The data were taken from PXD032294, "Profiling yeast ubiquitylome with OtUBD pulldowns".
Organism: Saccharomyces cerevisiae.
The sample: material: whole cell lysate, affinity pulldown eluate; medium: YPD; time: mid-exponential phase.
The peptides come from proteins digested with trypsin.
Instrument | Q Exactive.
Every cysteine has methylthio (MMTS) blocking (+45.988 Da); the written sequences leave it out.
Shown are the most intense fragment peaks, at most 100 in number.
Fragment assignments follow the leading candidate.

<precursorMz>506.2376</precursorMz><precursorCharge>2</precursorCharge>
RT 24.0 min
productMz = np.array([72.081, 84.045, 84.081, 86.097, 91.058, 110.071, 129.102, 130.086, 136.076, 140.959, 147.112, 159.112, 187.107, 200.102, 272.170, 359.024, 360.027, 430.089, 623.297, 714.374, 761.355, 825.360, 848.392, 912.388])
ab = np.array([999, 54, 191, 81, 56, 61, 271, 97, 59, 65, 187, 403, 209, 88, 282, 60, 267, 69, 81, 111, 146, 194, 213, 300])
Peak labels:
ion	m/z
imm(V)	72.081
a2	159.112
y8	912.388
y1-H2O	129.102
y8-CH4SO	848.392
b2	187.107
y7	825.360
imm(K-NH3)	84.081
y1	147.112
y1-NH3	130.086
y5	623.297
imm(E-H2O)	84.045
Putative IDs:
  VSSDM[+15.9949]TEVK	near certain
Elemental formula: C40H70N10O18S; Theoretical neutral mass: 1010.4590 Da; Precursor error: +1.6 ppm; Intensity explained: 70%; Bonds covered: 4 of 8; Protein match: U3 small nucleolar RNA-associated protein 10 (UTP10, P42945); Position in protein: 1340-1348; Neutral mass: 1010.461 Da